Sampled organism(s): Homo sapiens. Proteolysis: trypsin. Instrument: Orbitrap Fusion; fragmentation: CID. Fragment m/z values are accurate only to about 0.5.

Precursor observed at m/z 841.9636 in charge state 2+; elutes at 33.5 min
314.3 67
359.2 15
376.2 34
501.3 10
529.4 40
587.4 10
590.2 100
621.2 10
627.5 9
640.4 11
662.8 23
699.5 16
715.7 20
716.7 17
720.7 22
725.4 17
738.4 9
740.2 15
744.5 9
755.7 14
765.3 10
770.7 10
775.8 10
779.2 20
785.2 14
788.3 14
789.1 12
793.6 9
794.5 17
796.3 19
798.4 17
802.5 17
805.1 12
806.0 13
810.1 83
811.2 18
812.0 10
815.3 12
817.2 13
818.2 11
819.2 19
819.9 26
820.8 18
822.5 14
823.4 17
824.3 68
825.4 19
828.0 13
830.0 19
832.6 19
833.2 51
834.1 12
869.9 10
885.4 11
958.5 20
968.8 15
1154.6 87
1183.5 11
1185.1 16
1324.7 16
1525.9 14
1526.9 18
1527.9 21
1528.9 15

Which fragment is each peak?
376.2 → y1 +K(+229.16)
640.4 → y3 +TY
798.4 → y5 +GT
958.5 → y6 +C(+57.02)
1154.6 → y8 +PV
1324.7 → y9 +K(+42.01)
662.8 → y9++
359.2 → b1 +(+229.16)-E
529.4 → b2 +K(+42.01)
725.4 → b4 +PV
885.4 → b5 +C(+57.02)
501.3 → a2
833.2 → precursor-H2O++

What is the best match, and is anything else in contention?
(+229.16)-EK(+42.01)PVC(+57.02)GTTYK(+229.16) (0.99)

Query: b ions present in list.
b1, b2, b4 and b5.

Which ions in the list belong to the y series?
y1, y3, y5, y6, y8 and y9.

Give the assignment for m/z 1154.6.
At m/z 1154.6 the ion is y8, which denotes the last 8 residues (PVCGTTYK), charge 1+.

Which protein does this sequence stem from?
Caprin-1 (CAPRIN1, Q14444), residues 222 to 231.